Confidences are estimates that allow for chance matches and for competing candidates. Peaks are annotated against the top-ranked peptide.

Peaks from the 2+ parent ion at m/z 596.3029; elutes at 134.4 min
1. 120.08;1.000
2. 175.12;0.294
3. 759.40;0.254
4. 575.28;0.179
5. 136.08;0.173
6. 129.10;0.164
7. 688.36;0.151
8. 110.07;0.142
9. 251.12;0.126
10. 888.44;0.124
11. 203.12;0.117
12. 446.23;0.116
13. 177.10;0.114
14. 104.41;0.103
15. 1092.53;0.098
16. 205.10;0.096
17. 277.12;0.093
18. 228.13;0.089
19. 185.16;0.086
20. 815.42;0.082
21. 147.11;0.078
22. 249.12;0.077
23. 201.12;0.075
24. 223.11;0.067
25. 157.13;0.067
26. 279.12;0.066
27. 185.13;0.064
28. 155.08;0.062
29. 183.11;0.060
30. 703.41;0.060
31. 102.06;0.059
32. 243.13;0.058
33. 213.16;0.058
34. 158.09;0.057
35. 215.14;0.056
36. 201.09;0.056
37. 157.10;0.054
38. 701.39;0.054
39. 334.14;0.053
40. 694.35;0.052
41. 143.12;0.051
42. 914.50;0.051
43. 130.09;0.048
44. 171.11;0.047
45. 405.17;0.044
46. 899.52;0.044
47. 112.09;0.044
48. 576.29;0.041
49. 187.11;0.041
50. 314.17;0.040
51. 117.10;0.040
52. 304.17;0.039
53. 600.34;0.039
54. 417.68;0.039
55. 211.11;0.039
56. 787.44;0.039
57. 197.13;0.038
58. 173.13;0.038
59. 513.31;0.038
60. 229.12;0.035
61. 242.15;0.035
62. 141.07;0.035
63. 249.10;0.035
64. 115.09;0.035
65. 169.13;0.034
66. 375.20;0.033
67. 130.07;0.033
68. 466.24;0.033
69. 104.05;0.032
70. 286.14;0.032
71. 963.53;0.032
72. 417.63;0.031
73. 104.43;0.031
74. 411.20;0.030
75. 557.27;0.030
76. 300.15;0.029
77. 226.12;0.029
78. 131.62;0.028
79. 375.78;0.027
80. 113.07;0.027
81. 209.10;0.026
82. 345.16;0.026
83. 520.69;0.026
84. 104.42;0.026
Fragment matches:
  175.12 y1
  375.20 y3
  446.23 y4
  575.28 y5
  688.36 y6
  759.40 y7
  1092.53 y10
  157.10 b2
  304.17 b3
  888.44 b9
  158.09 y1-NH3
  557.27 y5-H2O
  129.10 a2
  157.13 AI-CO internal
  177.10 GF-CO internal
  185.13 AI internal
  201.09 EA internal
  205.10 GF internal
  215.14 IE-CO internal
  243.13 IE internal
  249.12 FE-CO internal
  277.12 FE internal
  314.17 EAI internal
  334.14 GFE internal
  405.17 GFEA internal
  102.06 Imm-E
  112.09 Imm-R-NH3
  120.08 Imm-F
Sequence: VGFEAIEAAER
Conf.: secure, 99%
PTMs: none
Theoretical neutral mass: 1190.5932 Da
Explained intensity: 55%
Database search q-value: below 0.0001
Residues the ladder does not order: none

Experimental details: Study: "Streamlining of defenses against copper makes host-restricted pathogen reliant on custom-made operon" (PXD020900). The sample was taken from Bordetella bronchiseptica. Sample conditions: material: cells; medium: Stainer-Scholte medium. Proteins were subjected to digestion with trypsin. Run on Q Exactive.